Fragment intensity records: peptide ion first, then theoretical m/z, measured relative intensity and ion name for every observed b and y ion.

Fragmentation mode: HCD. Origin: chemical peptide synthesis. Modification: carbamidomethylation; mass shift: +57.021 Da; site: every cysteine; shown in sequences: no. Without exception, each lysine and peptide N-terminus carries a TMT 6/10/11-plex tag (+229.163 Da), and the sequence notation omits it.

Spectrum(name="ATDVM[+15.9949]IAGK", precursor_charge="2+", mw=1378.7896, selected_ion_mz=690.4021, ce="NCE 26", mz=[301.2073,376.2757,402.2550,433.2972,504.3343,517.2819,616.3503,617.4184,763.3857,764.4538,863.5222,876.4698,947.5070,1079.5968], intensity=[31,8,6,24,30,100,30,7,18,9,58,17,17,26], annotation=["b1","y1","b2","y2","y3","b3","b4","y4","b5","y5","y6","b6","b7","y8"])

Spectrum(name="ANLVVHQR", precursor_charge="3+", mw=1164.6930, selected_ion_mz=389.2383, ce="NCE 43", mz=[175.1190,220.6219,301.2073,303.1775,415.2502,440.2365,528.3343,539.3049,627.4027,638.3733], intensity=[21,8,31,12,100,15,23,14,3,2], annotation=["y1","y3++","b1","y2","b2","y3","b3","y4","b4","y5"])

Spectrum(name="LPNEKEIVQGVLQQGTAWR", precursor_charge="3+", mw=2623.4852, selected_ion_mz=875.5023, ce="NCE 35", mz=[175.1190,343.2543,361.1983,432.2354,440.3070,520.8289,533.2831,554.3500,585.3502,590.3045,641.8922,683.3926,691.4264,718.3631,755.4557,783.9664,833.5006,846.4217,890.0427,954.0720,959.5057,971.5572,1018.1013,1036.0785,1046.6119,1058.5741,1093.1000,1097.1359,1115.5956,1132.6544,1141.6263,1169.6930,1225.6940,1243.6542,1282.7771,1342.7227,1381.8456,1455.8066,1509.9041,1584.8492], intensity=[24,94,6,5,2,9,3,3,62,15,51,10,37,16,28,34,31,19,18,10,28,14,4,4,3,8,4,2,40,6,100,5,15,36,3,26,3,11,2,6], annotation=["y1","b1","y2","y3","b2","b5++","y4","b3","b6++","y5","b7++","b4","b8++","y6","b9++","b10++","b11++","y7","b12++","b13++","y8","y15++","b14++","y16++","b15++","y9","y17++","b16++","y10","b17++","y18++","b6","b18++","y11","b7","y12","b8","y13","b9","y14"])

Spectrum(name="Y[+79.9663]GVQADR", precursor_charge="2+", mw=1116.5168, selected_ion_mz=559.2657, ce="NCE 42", mz=[175.1190,290.1459,361.1830,473.1999,489.2416,530.2213,629.2897,645.3315,757.3483,828.3854,943.4124], intensity=[100,6,9,11,7,19,32,11,20,6,17], annotation=["y1","y2","y3","b1","y4","b2","b3","y6","b4","b5","b6"])

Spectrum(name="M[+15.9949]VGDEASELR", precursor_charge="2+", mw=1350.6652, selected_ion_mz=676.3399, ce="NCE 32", mz=[175.1190,288.2030,377.2056,575.3148,648.3224,704.3574,876.4058,975.4742,1064.4768], intensity=[100,50,25,25,25,75,25,50,25], annotation=["y1","y2","b1","y5","b4","y6","y8","y9","b8"])

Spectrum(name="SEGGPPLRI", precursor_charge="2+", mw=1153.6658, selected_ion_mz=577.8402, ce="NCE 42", mz=[132.1019,288.2030,317.2022,446.2448,503.2663,512.2928,560.2878,595.3926,652.4141,657.3405,709.4355,754.3933,838.4781,867.4774], intensity=[2,5,7,11,9,9,100,5,3,10,15,3,4,9], annotation=["y1","y2","b1","b2","b3","b8++","b4","y5","y6","b5","y7","b6","y8","b7"])

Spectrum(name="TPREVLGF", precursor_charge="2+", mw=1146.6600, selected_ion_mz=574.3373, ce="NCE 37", mz=[166.0863,223.1077,331.2179,336.1918,357.2108,406.7450,463.2870,491.7978,713.4144,812.4828,817.4567,925.5668], intensity=[55,59,59,16,49,35,24,31,8,12,100,8], annotation=["y1","y2","b1","y3","b4++","b5++","b6++","b7++","b4","b5","y7","b6"])

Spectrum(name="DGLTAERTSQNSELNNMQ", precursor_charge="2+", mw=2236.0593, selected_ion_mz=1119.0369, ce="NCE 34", mz=[147.0764,278.1169,345.1971,402.2186,506.2028,515.3027,616.3503,644.8384,687.3875,701.8598,745.3759,809.8972,816.4301,866.4391,923.4606,980.4821,1046.0023,1073.5789,1288.6694,1618.7870,1892.8767], intensity=[35,23,100,21,4,28,24,8,17,15,13,63,24,24,49,75,17,4,4,7,6], annotation=["y1","y2","b1","b2","y4","b3","b4","b10++","b5","b11++","b12++","b13++","b6","b14++","b15++","b16++","b17++","b8","b10","b13","y17"])